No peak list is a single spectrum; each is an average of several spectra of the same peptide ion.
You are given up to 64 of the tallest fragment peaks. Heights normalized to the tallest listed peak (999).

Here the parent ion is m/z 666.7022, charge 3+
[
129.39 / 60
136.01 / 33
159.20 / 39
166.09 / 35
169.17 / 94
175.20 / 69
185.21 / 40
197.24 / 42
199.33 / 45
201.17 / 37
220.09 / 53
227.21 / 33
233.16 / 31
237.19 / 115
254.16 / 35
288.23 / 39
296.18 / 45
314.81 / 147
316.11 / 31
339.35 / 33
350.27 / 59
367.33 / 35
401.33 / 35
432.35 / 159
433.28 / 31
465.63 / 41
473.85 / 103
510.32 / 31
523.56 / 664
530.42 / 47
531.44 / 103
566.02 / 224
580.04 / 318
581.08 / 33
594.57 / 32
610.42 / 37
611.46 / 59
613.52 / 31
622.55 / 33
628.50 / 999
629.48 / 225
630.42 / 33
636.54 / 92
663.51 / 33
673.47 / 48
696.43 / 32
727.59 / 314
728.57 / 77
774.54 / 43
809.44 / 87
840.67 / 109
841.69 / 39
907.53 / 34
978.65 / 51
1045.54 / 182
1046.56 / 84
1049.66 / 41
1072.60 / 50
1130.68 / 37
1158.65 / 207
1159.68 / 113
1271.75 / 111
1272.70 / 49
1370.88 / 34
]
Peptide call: VHLWHGAEDLIVPVGLSR
Assignment confidence: 0.99
Modified residues: none | Molecular formula: C92H144N26O24 | Calculated mass: 1997.0847 Da | Stretches of unproven order: V1-H2, W4-H5, G6-A7, E8-D9, G15-S17
What each peak is: y(6) (628.50), b(9)++ (523.56), b(10)++ (580.04), y(7) (727.59), y(6) M+1 (629.48), b(10) (1158.65), b(9) (1045.54), y(4) (432.35), y(6)++ (314.81), b(2) (237.19), b(10) M+1 (1159.68), b(11) (1271.75), y(8) (840.67), y(5) (531.44), b(11)++ (636.54), b(9) M+1 (1046.56), y(7) M+1 (728.57), y(1) (175.20), b(3) (350.27), y(6)-NH3 (611.46), b(11) M+1 (1272.70), b(5) (673.47), imm. W (159.20), y(8) M+1 (841.69), y(6)-H2O (610.42), b(7)++ (401.33), b(12) (1370.88), y(13)++ (663.51), y(4) M+1 (433.28)

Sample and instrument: Sample from Zea mays. Fragmented by HCD. The fragment scans are low resolution (about ±0.5 m/z).